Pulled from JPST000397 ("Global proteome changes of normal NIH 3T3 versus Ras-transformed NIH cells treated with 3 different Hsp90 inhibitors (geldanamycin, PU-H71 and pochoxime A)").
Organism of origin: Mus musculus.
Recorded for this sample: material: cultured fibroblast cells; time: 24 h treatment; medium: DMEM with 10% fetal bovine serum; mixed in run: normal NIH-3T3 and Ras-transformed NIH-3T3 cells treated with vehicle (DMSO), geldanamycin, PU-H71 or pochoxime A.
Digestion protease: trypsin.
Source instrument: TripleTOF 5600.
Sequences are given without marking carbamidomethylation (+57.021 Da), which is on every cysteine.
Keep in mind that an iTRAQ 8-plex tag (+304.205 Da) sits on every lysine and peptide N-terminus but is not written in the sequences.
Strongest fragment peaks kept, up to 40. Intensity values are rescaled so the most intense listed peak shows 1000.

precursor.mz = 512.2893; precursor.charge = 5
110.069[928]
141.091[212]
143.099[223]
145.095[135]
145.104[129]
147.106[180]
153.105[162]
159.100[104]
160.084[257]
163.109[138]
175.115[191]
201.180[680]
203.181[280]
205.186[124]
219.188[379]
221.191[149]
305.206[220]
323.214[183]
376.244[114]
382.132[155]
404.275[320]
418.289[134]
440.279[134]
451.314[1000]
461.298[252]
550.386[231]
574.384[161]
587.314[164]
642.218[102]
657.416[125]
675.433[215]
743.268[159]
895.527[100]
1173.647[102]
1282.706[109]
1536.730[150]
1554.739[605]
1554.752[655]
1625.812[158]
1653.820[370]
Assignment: VGLTHTMEHEDVIQIVK
Chance of being right: 0.99
PTMs: only the fixed ones; Molecular formula: C99[13C]14H189N29[15N]2O33S; Calculated monoisotopic mass: 2556.4195 Da; Precursor error: -3.7 ppm; Cleavages seen: 9 of 16; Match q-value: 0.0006; From protein: Developmentally-regulated GTP-binding protein 2 (Drg2, Q9QXB9); Protein positions: 347-363; Organism: Mus musculus; Measured neutral mass: 2556.410 Da; Residues whose order the peaks leave open: H5-E8, H9-D11, I13-I15
Interpreted peaks:
110.069[928] H immonium
141.091[212] unassigned
143.099[223] unassigned
145.095[135] unassigned
145.104[129] unassigned
147.106[180] unassigned
153.105[162] unassigned
159.100[104] unassigned
160.084[257] unassigned
163.109[138] unassigned
175.115[191] unassigned
201.180[680] unassigned
203.181[280] unassigned
205.186[124] unassigned
219.188[379] unassigned
221.191[149] unassigned
305.206[220] unassigned
323.214[183] unassigned
376.244[114] unassigned
382.132[155] internal HED
404.275[320] b1
418.289[134] unassigned
440.279[134] unassigned
451.314[1000] y1
461.298[252] b2
550.386[231] y2
574.384[161] b3
587.314[164] b8++
642.218[102] unassigned
657.416[125] b4-H2O
675.433[215] b4
743.268[159] unassigned
895.527[100] b6-H2O
1173.647[102] unassigned
1282.706[109] unassigned
1536.730[150] b11-H2O
1554.739[605] unassigned
1554.752[655] b11
1625.812[158] a12
1653.820[370] b12